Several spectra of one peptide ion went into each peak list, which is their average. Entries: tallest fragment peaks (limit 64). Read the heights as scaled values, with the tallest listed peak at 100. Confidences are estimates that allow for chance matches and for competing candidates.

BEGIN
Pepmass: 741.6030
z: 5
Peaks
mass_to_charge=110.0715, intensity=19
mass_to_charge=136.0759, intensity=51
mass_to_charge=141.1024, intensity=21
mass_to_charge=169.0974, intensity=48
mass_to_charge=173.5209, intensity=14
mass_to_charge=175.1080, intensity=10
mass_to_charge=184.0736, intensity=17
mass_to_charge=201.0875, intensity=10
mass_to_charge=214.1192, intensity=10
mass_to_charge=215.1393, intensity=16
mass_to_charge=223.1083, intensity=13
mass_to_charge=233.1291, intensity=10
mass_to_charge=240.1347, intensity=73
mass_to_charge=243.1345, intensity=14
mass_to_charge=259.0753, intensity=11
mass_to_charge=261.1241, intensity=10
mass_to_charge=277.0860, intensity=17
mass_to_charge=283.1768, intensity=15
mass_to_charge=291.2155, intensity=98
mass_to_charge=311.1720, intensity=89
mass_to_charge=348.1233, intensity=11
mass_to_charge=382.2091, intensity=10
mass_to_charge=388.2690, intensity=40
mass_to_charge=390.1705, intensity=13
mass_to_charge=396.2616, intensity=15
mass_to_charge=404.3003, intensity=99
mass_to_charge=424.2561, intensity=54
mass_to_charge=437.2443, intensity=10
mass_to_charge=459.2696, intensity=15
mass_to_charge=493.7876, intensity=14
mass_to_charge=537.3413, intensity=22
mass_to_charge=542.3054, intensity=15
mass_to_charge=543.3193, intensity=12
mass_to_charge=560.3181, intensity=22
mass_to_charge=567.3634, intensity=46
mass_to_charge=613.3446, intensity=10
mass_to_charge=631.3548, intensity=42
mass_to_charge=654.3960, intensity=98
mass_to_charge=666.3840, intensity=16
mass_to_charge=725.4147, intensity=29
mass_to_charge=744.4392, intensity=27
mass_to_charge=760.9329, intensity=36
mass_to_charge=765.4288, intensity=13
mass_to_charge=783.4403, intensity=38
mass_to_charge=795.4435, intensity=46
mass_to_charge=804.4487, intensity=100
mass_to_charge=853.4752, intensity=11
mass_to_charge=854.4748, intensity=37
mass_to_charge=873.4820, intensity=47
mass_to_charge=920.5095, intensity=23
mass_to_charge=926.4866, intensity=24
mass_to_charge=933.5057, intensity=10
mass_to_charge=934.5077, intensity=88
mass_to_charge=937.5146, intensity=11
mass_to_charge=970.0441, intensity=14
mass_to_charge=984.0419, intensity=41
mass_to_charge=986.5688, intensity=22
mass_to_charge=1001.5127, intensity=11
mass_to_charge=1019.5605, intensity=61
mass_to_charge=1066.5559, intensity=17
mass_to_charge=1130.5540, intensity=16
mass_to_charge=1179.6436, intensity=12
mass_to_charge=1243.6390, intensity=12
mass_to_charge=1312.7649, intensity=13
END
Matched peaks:
mz,ion
291.2155,y1
404.3003,y2
567.3634,y3
654.3960,y4
783.4403,y5
854.4748,y6
1001.5127,y7
1130.5540,y8
1243.6390,y9
459.2696,b3
560.3181,b4
631.3548,b5
744.4392,b6
873.4820,b7
986.5688,b8
1312.7649,b11
725.4147,b12++
760.9329,b13++
804.4487,b14++
934.5077,b16++
984.0419,b17++
1019.5605,b18++
765.4288,y5-H2O
937.5146,y7-CH4SO
1066.5559,y8-CH4SO
1179.6436,y9-CH4SO
542.3054,b4-H2O
613.3446,b5-H2O
795.4435,b14-H2O++
141.1024,int. AP-CO
169.0974,int. AP
201.0875,int. AE
214.1192,int. VN
215.1393,int. LE-CO
233.1291,int. PY-CO
240.1347,int. APA
243.1345,int. LE
259.0753,int. EM[Oxidation]-H2O
261.1241,int. PY
277.0860,int. EM[Oxidation]
311.1720,int. APAA
348.1233,int. EM[Oxidation]A
390.1705,int. IEM[Oxidation]
424.2561,int. PAAAI
537.3413,int. PAAAII
110.0715,H immonium
136.0759,Y immonium
Possible identities:
* [iTRAQ4plex]-TVNTALEIVNLHASPYVAPAAAIIEM[Oxidation]AESYLK[iTRAQ4plex] - very high, 99%
Modified residues: an iTRAQ 4-plex tag on the N-terminus, oxidation on M26 and an iTRAQ 4-plex tag on K32
Formula: C162[13C]6H271N39[15N]2O50S
Calculated mass: 3702.9786 Da
Intensity explained: 86%
Bond coverage: 22 of 31

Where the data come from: Material from Plasmodium falciparum was analysed. Fragmented by HCD.